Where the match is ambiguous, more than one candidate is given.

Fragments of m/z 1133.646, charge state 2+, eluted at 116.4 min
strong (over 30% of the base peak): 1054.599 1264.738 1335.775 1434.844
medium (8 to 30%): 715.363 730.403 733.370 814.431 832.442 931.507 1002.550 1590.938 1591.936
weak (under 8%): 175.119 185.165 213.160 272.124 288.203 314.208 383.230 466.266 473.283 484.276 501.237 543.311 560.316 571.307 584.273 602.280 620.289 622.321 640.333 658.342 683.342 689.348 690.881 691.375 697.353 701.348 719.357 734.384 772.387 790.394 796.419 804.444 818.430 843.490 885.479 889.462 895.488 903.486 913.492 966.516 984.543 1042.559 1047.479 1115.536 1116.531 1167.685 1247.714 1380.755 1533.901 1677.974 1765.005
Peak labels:
1264.74 → y12
1335.78 → y13
1054.60 → y10
1434.84 → y14
832.44 → b9
931.51 → b10
1591.94 → y16 M+1
1002.55 → b11
814.43 → b9-H2O
1590.94 → y16
733.37 → b8
715.36 → b8-H2O
1677.97 → y17
560.32 → y5
804.44 → a9
913.49 → b10-H2O
1765.01 → y18
213.16 → b2
175.12 → y1
1533.90 → y15
484.28 → b5-H2O
383.23 → b4-H2O
984.54 → b11-H2O
571.31 → b6-H2O
1167.69 → y11
314.21 → b3
658.34 → b7-H2O
185.17 → a2
1247.71 → y12-NH3
288.20 → y2
473.28 → y4
Putative peptide: IVTSTSSGVVAPIPNLGISNALR [0.99]
Explained intensity: 78%
Bond coverage: 15 of 22
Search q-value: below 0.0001
Observed mass: 2265.277 Da
Residues whose order the peaks leave open: I1-V2, S4-T5, P14-I18, N20-A21

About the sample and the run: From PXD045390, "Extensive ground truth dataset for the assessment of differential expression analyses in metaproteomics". The sample was digested using trypsin. Tandem mass spectra were obtained on Orbitrap Exploris 480 by means of HCD fragmentation.